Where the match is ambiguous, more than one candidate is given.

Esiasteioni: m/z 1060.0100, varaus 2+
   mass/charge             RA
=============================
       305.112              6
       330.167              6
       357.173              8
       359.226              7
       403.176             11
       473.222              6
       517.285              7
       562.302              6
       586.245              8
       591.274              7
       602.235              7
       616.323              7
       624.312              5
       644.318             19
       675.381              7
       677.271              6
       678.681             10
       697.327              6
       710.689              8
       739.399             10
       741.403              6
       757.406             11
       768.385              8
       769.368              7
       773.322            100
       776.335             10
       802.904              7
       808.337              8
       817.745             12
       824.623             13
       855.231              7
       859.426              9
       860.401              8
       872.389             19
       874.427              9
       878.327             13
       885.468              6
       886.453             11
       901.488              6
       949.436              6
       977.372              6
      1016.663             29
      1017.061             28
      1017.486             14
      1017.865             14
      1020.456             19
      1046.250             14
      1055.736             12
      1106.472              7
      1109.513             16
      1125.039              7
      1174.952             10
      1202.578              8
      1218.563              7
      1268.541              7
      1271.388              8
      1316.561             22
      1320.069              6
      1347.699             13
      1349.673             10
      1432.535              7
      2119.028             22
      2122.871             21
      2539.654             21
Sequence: VSSELQIQQSFVPDEC(cam)PR 0.90
Mods: carbamidomethylation on C16
Chemical formula: C90H143N25O32S
Precursor mass error: +0.1 ppm
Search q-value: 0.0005
Protein: Peptidyl-prolyl cis-trans isomerase FKBP9 (Fkbp9, Q9Z247)
Residues: 32-49
Species: Mus musculus
Observed mass: 2118.005 Da
Cleavage: one end was not made by the enzyme
Order taken from the database: V1-E4, L5-Q6, S10-F11, P13-R18
What each peak is:
773.32 y6
872.39 y7
1106.47 y9
403.18 b4
644.32 b6
757.41 b7
885.47 b8
739.40 b7-H2O
616.32 a6
330.17 internal-SEL

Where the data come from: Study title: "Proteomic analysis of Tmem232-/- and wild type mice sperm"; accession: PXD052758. The sample originates from Mus musculus. Conditions of this sample: material: sperm from caudal epididymis; time: 8 weeks old; multiplexed genotypes: Tmem232 knockout and wild type. Proteins were subjected to digestion with trypsin. The spectra were recorded on timsTOF Pro. Where isotope peaks gave a fragment's charge, it was converted to its singly charged m/z.